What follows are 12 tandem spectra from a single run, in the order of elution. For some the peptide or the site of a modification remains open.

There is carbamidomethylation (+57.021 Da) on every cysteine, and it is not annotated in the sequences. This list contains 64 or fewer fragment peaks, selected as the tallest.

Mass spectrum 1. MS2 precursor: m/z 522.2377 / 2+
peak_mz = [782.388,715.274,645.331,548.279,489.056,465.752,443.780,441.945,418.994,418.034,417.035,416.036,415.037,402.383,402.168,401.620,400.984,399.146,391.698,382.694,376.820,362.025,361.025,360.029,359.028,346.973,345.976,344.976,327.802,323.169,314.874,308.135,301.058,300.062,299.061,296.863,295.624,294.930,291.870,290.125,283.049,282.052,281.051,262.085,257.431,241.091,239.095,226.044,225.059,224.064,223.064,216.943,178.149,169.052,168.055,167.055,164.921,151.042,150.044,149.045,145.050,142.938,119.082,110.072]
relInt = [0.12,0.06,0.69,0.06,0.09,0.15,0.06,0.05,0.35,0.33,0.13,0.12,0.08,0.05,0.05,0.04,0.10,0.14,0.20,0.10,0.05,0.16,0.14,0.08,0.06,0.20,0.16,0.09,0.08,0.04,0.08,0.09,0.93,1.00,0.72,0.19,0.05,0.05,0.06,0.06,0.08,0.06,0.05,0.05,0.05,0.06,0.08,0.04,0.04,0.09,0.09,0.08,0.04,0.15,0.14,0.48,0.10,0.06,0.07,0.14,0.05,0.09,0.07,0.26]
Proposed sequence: TCHPSSQAR (confidence 90%)
Formula: C40H66N16O15S
Calculated mass: 1042.4614 Da
Interpreted peaks:
548.279  y(5)
645.331  y(6)
323.169  y(6)++
782.388  y(7)
391.698  y(7)++
262.085  b(2)
399.146  b(3)
382.694  y(7)-H2O++
110.072  imm H

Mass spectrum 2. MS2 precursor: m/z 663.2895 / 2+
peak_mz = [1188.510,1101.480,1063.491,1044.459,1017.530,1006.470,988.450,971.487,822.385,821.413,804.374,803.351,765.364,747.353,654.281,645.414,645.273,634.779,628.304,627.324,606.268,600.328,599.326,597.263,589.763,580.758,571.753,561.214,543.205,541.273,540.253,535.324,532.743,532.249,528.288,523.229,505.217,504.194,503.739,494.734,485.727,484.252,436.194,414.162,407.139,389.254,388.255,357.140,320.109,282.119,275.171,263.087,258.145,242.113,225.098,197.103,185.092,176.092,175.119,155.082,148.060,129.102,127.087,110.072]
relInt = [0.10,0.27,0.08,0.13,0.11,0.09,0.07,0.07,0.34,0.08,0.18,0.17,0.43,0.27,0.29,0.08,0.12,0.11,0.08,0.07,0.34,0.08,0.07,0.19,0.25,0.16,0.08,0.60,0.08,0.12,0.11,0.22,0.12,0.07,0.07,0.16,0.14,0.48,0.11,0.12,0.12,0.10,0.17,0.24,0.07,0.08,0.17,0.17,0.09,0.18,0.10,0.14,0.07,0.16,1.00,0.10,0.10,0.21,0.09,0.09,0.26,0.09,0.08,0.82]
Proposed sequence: HSGPGSK[+114.0429]GPSGDE (confidence 99%)
Formula: C52H80N18O23
Calculated mass: 1324.5644 Da
Interpreted peaks:
148.060  y(1)
263.087  y(2)
320.109  y(3)
407.139  y(4)
504.194  y(5)
561.214  y(6)
803.351  y(7)
1044.459  y(10)
1101.480  y(11)
1188.510  y(12)
225.098  b(2)
282.119  b(3)
436.194  b(5)
523.229  b(6)
765.364  b(7)
822.385  b(8)
1006.470  b(10)
503.739  b(10)++
1063.491  b(11)
532.249  b(11)++
589.763  b(12)++
543.205  y(6)-H2O
505.217  b(6)-H2O
747.353  b(7)-H2O
804.374  b(8)-H2O
494.734  b(10)-H2O++
580.758  b(12)-H2O++
197.103  a(2)
654.281  p-H2O++
127.087  int(GP-CO)
155.082  int(GP)
185.092  int(PS)
242.113  int(SGP)
357.140  int(PSGD)
484.252  int(PGSK[+114.0429])
541.273  int(PGSK[+114.0429]G)
110.072  imm H

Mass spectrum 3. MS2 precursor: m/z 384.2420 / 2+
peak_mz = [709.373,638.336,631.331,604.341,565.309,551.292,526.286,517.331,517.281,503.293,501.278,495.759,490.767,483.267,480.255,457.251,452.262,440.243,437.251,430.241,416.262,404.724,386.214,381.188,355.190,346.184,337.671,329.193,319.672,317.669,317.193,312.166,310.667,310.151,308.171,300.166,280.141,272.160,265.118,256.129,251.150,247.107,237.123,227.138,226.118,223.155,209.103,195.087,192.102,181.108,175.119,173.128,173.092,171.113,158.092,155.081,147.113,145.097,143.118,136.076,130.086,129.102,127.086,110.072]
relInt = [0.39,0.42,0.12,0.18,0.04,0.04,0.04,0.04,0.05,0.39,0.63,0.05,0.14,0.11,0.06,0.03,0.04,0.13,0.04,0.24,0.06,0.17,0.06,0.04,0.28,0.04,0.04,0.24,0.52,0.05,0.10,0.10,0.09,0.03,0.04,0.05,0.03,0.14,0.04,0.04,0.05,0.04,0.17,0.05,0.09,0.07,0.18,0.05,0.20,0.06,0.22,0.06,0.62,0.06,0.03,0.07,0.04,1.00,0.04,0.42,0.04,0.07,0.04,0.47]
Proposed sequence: HIIVGTK (confidence 70%)
Interpreted peaks:
147.113  y(1)
517.331  y(5)
251.150  b(2)
129.102  y(1)-H2O
130.086  y(1)-NH3
223.155  a(2)
110.072  imm H
Apparently also in the isolation window: TATAVAHATPGR, 3+, precursor 384.88. Ions: b(2) 173.092, y(1) 175.119, y(3) 329.193, y(4) 430.241, y(5) 501.278, y(6) 638.336, y(7) 709.373

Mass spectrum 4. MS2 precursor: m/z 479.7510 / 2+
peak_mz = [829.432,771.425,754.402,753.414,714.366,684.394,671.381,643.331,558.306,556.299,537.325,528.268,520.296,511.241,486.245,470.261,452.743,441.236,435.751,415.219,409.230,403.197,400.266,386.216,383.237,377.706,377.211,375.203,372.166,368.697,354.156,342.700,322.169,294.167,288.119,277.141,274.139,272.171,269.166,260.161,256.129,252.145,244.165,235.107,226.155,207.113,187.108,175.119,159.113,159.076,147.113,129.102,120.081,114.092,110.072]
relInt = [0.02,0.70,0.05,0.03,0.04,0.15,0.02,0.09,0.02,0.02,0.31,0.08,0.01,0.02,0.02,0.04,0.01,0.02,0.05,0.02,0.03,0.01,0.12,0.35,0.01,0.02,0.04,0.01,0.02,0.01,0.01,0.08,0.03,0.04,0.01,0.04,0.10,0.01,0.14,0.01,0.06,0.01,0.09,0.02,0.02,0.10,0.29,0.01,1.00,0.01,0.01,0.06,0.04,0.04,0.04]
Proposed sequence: TGEITNPAR (confidence 90%)
Formula: C39H67N13O15
Calculated mass: 957.4880 Da
Interpreted peaks:
175.119  y(1)
558.306  y(5)
671.381  y(6)
159.076  b(2)
288.119  b(3)

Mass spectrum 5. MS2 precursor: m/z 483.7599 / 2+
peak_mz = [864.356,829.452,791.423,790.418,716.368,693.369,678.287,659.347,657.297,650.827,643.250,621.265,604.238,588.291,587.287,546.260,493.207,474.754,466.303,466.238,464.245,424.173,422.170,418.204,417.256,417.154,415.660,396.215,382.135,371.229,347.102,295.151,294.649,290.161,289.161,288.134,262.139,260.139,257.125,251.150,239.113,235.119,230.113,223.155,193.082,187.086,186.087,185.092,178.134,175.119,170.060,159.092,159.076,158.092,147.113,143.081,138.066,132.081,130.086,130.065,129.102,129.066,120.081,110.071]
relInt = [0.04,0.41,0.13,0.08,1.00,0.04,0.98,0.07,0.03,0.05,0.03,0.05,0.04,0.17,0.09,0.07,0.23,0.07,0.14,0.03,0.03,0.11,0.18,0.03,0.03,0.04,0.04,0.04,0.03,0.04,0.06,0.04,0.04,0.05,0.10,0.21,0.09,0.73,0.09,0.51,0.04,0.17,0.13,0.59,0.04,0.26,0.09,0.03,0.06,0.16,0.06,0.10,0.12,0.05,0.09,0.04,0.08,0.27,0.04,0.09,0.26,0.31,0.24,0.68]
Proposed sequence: HLGLQEGGR (confidence 99%)
Formula: C40H67N15O13
Calculated mass: 965.5043 Da
Interpreted peaks:
175.119  y(1)
289.161  y(3)
418.204  y(4)
546.260  y(5)
659.347  y(6)
716.368  y(7)
829.452  y(8)
251.150  b(2)
158.092  y(1)-NH3
290.161  b(3)-H2O
223.155  a(2)
474.754  p-H2O++
110.071  imm H
Apparently also in the isolation window: TWGQACDK, 2+, precursor 483.21. Ions: y(1) 147.113, y(2) 262.139, b(2) 288.134, y(3) 422.170, y(4) 493.207, y(5) 621.265, y(6) 678.287

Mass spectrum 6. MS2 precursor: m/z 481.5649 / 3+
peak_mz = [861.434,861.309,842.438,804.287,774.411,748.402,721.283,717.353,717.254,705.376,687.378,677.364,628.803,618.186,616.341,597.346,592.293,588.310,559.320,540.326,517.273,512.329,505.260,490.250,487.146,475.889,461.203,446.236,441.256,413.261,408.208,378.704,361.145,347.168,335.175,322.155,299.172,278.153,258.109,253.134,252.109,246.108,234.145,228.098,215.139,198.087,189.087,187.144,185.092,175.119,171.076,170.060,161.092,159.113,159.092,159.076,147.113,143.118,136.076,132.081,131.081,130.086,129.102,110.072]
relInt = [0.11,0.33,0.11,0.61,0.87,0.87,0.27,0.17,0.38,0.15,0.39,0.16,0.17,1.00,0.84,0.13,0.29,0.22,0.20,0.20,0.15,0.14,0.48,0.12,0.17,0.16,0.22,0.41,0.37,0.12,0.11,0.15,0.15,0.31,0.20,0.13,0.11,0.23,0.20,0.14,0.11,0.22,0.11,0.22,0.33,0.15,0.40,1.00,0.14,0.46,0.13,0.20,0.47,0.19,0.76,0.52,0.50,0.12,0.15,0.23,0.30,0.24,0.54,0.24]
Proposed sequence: WYNHHLSPSSSK (confidence 99%)
Formula: C65H91N19O19
Calculated mass: 1441.6739 Da
Interpreted peaks:
147.113  y(1)
234.145  y(2)
161.092  y(3)++
408.208  y(4)
505.260  y(5)
253.134  y(5)++
592.293  y(6)
705.376  y(7)
842.438  y(8)
490.250  y(9)++
628.803  y(11)++
129.102  y(1)-H2O
130.086  y(1)-NH3
721.283  b(5)-NH3
361.145  b(5)-NH3++
461.203  b(7)-NH3++
322.155  a(2)
475.889  p-NH3+++
110.072  imm H
136.076  imm Y
159.092  imm W

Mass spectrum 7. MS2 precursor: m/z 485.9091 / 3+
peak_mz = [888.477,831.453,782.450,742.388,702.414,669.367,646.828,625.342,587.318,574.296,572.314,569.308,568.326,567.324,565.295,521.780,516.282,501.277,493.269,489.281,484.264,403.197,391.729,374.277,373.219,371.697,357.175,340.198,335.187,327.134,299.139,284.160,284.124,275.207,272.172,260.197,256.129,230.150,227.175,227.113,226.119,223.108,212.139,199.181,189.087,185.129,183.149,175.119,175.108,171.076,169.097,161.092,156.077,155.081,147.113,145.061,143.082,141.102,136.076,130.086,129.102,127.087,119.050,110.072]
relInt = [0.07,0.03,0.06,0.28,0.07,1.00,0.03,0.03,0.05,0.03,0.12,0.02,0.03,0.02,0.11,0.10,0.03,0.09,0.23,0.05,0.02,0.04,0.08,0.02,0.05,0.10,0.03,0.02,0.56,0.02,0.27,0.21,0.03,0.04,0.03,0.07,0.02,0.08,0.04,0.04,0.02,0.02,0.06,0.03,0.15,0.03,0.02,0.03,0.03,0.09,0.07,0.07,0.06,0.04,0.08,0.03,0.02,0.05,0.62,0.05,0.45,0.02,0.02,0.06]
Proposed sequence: YYSGPGEAQEVKK (confidence 99%)
Formula: C65H98N16O22
Calculated mass: 1454.7042 Da
Interpreted peaks:
147.113  y(1)
275.207  y(2)
374.277  y(3)
702.414  y(6)
831.453  y(7)
888.477  y(8)
493.269  y(9)++
521.780  y(10)++
565.295  y(11)++
646.828  y(12)++
327.134  b(2)
129.102  y(1)-H2O
130.086  y(1)-NH3
484.264  y(9)-H2O++
299.139  a(2)
284.124  int(PGE)
357.175  int(QEV)
136.076  imm Y
Apparently also in the isolation window: TSLPAQTPR, 2+, precursor 485.77. Ions: y(1) 175.119, b(2) 189.087, y(2) 272.172, y(3) 373.219, y(4) 501.277, y(5) 572.314, y(6) 669.367, y(7) 782.450

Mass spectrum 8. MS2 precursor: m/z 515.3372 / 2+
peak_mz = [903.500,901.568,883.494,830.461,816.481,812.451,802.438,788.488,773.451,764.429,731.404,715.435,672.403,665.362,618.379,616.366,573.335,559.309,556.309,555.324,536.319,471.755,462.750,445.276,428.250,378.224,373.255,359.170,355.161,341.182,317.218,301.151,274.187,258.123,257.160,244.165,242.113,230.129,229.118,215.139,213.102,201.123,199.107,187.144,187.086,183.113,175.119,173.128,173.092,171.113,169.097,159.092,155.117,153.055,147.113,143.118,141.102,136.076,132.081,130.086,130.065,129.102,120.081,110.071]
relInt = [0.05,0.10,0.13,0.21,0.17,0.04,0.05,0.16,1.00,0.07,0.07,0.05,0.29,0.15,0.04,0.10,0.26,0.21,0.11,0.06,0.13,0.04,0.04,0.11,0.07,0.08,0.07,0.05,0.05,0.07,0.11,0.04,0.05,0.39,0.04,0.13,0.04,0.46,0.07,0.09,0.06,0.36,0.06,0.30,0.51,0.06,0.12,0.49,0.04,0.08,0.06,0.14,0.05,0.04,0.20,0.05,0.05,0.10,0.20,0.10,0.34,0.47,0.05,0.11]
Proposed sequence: KLGLATSLVK (confidence 90%)
Formula: C47H88N12O13
Calculated mass: 1028.6594 Da
Interpreted peaks:
147.113  y(1)
618.379  y(6)
788.488  y(8)
901.568  y(9)
129.102  y(1)-H2O
130.086  y(1)-NH3
Apparently also in the isolation window: AWTVQQGIK, 2+, precursor 515.79. Ions: b(2) 258.123, y(3) 317.218, b(3) 359.170, y(4) 445.276, y(5) 573.335, y(6) 672.403, y(7) 773.451

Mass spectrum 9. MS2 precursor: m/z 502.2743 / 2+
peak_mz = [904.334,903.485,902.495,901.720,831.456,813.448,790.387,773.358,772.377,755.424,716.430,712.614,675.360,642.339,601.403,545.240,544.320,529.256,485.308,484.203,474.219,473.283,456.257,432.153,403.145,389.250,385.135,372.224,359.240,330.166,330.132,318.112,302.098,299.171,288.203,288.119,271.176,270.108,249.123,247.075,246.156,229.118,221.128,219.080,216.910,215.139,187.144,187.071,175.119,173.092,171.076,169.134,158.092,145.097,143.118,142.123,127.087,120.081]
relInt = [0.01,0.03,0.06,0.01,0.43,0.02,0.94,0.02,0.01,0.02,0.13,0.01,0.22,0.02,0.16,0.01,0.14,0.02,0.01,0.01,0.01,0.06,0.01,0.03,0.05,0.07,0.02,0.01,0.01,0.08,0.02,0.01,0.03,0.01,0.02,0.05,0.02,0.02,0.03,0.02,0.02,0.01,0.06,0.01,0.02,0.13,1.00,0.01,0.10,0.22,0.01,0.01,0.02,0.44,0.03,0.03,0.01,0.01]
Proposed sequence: TADDVLTIR (confidence 99%)
Formula: C42H74N12O16
Calculated mass: 1002.5346 Da
Interpreted peaks:
175.119  y(1)
288.203  y(2)
389.250  y(3)
601.403  y(5)
716.430  y(6)
831.456  y(7)
902.495  y(8)
173.092  b(2)
288.119  b(3)
403.145  b(4)
158.092  y(1)-NH3
271.176  y(2)-NH3
372.224  y(3)-NH3
485.308  y(4)-NH3
813.448  y(7)-H2O
270.108  b(3)-H2O
385.135  b(4)-H2O
484.203  b(5)-H2O
145.097  a(2)
302.098  int(ADD)
330.132  int(DDV)
Apparently also in the isolation window: TIDMANIAR, 2+, precursor 502.76. Ions: b(2) 215.139, y(2) 246.156, b(3) 330.166, y(3) 359.240, y(4) 473.283, y(5) 544.320, y(6) 675.360, y(7) 790.387

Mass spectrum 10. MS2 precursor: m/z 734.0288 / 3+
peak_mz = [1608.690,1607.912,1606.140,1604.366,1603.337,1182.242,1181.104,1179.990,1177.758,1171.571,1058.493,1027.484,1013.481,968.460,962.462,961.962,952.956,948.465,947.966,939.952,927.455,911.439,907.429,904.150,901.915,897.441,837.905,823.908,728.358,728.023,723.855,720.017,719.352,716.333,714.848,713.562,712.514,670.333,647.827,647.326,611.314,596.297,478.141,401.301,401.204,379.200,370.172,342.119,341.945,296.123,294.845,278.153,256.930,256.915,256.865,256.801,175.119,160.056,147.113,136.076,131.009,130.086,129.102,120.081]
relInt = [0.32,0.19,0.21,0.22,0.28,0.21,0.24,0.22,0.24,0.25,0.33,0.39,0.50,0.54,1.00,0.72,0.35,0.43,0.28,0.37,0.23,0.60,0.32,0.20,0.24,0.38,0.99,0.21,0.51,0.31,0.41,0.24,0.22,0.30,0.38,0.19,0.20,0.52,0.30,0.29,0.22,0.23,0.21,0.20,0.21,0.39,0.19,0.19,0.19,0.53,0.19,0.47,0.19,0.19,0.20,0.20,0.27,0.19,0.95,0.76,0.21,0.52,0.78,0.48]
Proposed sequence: RGQVYSSEQRPGTPMFTMK (confidence 90%)
Formula: C94H150N28O29S2
Calculated mass: 2199.0565 Da
Interpreted peaks:
147.113  y(1)
278.153  y(2)
379.200  y(3)
647.326  y(11)++
907.429  b(8)
596.297  b(10)++
723.855  b(13)++
837.905  b(15)++
911.439  b(16)++
961.962  b(17)++
1027.484  b(18)++
129.102  y(1)-H2O
130.086  y(1)-NH3
1013.481  y(18)-H2O++
714.848  b(13)-H2O++
952.956  b(17)-H2O++
728.023  p-H2O+++
120.081  imm F
136.076  imm Y
647.827  y(11)++ iso1
728.358  p-H2O+++ iso1
962.462  b(17)++ iso1

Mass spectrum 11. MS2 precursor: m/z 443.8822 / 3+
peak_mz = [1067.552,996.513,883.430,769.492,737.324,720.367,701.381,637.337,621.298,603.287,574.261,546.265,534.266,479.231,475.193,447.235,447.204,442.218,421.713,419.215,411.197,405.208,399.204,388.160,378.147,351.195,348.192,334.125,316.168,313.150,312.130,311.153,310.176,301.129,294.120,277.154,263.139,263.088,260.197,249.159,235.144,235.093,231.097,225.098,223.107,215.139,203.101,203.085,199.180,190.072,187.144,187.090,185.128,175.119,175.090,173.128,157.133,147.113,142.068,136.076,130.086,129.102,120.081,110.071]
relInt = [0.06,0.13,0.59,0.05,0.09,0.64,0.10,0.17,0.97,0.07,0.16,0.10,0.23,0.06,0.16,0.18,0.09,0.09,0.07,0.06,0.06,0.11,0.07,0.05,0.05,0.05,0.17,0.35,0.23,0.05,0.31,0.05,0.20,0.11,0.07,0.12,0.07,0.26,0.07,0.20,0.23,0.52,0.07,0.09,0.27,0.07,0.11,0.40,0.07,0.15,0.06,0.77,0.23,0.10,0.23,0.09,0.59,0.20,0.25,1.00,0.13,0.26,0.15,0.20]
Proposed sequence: MMALYVSSHYK (confidence 99%)
Formula: C60H92N14O16S2
Calculated mass: 1328.6257 Da
Interpreted peaks:
147.113  y(1)
310.176  y(2)
447.235  y(3)
534.266  y(4)
621.298  y(5)
311.153  y(5)++
720.367  y(6)
883.430  y(7)
442.218  y(7)++
996.513  y(8)
1067.552  y(9)
263.088  b(2)
334.125  b(3)
447.204  b(4)
129.102  y(1)-H2O
130.086  y(1)-NH3
603.287  y(5)-H2O
235.093  a(2)
419.215  a(4)
157.133  int(AL-CO)
175.090  int(MA-CO)
185.128  int(AL)
203.085  int(MA)
225.098  int(SH)
235.144  int(YV-CO)
249.159  int(LY-CO)
263.139  int(YV)
277.154  int(LY)
294.120  int(SSH-H2O)
301.129  int(HY)
312.130  int(SSH)
316.168  int(MAL)
348.192  int(ALY)
388.160  int(SHY)
411.197  int(VSSH)
475.193  int(SSHY)
479.231  int(MALY)
110.071  imm H
136.076  imm Y

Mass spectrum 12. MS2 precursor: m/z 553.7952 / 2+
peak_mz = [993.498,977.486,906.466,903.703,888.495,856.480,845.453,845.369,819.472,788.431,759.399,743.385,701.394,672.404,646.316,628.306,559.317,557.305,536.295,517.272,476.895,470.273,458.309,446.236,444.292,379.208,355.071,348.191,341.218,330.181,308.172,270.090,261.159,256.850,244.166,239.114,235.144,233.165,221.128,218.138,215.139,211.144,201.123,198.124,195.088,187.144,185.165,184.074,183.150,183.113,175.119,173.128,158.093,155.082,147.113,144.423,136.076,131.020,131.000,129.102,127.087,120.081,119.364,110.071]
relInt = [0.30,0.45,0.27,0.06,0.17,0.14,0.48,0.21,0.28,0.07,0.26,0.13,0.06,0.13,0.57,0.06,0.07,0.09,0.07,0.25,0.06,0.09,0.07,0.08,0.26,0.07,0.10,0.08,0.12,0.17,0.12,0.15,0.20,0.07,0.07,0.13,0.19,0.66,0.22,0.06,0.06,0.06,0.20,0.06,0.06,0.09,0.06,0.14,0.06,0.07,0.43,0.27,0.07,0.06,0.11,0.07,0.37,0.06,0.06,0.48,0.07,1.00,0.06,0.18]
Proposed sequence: ISFIEAEAAR (confidence 99%)
Formula: C49H79N13O16
Calculated mass: 1105.5768 Da
Interpreted peaks:
175.119  y(1)
446.236  y(4)
517.272  y(5)
646.316  y(6)
759.399  y(7)
906.466  y(8)
993.498  y(9)
201.123  b(2)
348.191  b(3)
158.093  y(1)-NH3
628.306  y(6)-H2O
183.113  b(2)-H2O
330.181  b(3)-H2O
173.128  a(2)
120.081  imm F

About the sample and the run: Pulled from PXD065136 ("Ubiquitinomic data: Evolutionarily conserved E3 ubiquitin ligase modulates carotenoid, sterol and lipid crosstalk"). Organism(s): Phaffia rhodozyma. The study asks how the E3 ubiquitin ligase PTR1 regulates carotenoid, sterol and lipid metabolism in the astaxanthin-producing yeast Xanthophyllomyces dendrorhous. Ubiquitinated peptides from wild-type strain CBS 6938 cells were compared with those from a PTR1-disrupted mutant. Sample details: strain: CBS 6938; material: cells; time: 12 h culture; extract: K-ε-GG ubiquitin remnant peptide enrichment. Digestion of the proteins employed trypsin. Spectra from Q Exactive HF-X, fragmentation method HCD.